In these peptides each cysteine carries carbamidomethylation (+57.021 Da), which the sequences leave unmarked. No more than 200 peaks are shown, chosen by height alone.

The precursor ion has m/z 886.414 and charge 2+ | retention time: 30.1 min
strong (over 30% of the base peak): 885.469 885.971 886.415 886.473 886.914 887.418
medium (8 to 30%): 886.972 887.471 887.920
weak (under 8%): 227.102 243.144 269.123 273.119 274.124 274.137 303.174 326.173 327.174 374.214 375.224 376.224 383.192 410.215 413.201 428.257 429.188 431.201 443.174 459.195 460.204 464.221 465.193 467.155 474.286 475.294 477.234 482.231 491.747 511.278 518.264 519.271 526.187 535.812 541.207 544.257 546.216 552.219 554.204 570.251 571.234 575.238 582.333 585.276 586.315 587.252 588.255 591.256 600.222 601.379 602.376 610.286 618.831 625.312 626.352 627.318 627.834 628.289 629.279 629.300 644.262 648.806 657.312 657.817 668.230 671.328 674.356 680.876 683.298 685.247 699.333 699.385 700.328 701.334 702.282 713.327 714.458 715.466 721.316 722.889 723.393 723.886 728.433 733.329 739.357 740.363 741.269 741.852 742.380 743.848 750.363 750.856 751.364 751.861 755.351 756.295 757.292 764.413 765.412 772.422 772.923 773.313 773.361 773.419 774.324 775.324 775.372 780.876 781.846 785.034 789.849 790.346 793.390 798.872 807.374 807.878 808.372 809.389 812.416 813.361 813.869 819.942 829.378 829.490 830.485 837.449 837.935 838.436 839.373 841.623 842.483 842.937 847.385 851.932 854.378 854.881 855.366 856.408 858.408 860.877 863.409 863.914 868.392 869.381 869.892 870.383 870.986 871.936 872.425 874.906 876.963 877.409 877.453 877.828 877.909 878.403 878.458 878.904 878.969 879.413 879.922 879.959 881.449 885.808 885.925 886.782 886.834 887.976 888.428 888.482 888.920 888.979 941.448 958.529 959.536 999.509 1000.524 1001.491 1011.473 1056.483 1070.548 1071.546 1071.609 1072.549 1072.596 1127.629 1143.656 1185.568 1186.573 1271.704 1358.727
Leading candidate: GTNWQDAIFNNHAQR
Estimated confidence: 0.99
PTMs: none | Elemental formula: C76H110N26O24 | Theoretical neutral mass: 1770.8186 Da | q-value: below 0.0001 | Order not shown by the fragments: G1-T2, I8-F9, Q14-R15
Interpreted peaks: 273.119 [b3] | 274.124 [b3 13C] | 303.174 [y2] | 374.214 [y3] | 429.188 [int NWQ] | 431.201 [a4] | 459.195 [b4] | 491.747 [y8-NH3++] | 511.278 [y4] | 587.252 [b5] | 588.255 [b5 13C] | 625.312 [y5] | 648.806 [y11-NH3++] | 657.312 [y11++] | 657.817 [y11++ 13C] | 685.247 [b6-NH3] | 702.282 [b6] | 739.357 [y6] | 740.363 [y6 13C] | 741.852 [y12-NH3++] | 750.363 [y12++] | 756.295 [b7-NH3] | 773.313 [b7] | 790.346 [b14-H2O++] | 798.872 [y13-NH3++] | 807.374 [y13++] | 807.878 [y13++ 13C] | 868.392 [b8-H2O] | 869.381 [b8-NH3] | 870.383 [b8-NH3 13C] | 877.409 [precursor-H2O++] | 877.909 [precursor-NH3++] | 878.403 [precursor-NH3++ 13C] | 878.904 [precursor-NH3++ 13C2] | 879.413 [precursor-NH3++ 13C3] | 886.415 [precursor++] | 999.509 [y8] | 1070.548 [y9] | 1071.546 [y9 13C] | 1072.549 [y9 13C2] | 1185.568 [y10] | 1186.573 [y10 13C]

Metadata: The analysed material came from Flavobacterium sp. F52. Sample details: strain: DSM2064 (UW101); material: whole cells; medium: minimal A medium with xyloglucan. Digestion was done with trypsin. Measured on Orbitrap Fusion.